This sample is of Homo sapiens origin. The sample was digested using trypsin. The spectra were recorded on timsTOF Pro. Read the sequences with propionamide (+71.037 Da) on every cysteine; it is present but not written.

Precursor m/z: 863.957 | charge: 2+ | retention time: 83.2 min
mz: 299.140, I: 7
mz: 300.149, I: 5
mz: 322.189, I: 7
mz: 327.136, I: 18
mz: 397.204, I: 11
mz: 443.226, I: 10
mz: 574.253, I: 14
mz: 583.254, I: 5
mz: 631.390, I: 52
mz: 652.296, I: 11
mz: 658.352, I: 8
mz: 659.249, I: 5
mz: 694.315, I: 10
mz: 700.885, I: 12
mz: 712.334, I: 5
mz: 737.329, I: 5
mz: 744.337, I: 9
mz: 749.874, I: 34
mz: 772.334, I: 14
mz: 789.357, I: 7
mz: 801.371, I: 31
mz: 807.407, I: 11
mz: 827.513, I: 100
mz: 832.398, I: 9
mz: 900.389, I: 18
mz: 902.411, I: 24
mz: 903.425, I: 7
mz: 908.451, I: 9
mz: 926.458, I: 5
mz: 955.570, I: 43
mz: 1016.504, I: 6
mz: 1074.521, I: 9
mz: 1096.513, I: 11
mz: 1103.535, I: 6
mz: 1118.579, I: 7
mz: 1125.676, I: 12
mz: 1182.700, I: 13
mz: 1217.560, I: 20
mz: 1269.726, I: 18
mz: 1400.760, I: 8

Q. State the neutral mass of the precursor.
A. The expression (m/z − 1.00728) × 2 evaluates to 1725.899 Da.

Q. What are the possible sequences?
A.
  YYMSGGLQPVPIVFR, probability 0.99

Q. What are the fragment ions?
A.
y2+ +FR: 322.19
y5+ +PIV: 631.39
y7+ +PV: 827.51
y8+ +Q: 955.57
y10+ +GL: 1125.68
y11+ +G: 1182.70
y12+ +S: 1269.73
y13+ +M: 1400.76
y13++: 700.89
b2+ +YY: 327.14
b6+: 659.25
b7+ +L: 772.33
b8+ +Q: 900.39
b10+ +PV: 1096.51
a2+: 299.14
a7+: 744.34

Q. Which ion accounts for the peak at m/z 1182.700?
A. The m/z 1182.700 peak is y11+, meaning the last 11 residues (GGLQPVPIVFR), charge 1+.

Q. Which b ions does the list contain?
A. b2, b6, b7, b8 and b10.

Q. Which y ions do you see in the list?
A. y2, y5, y7, y8, y10, y11, y12 and y13.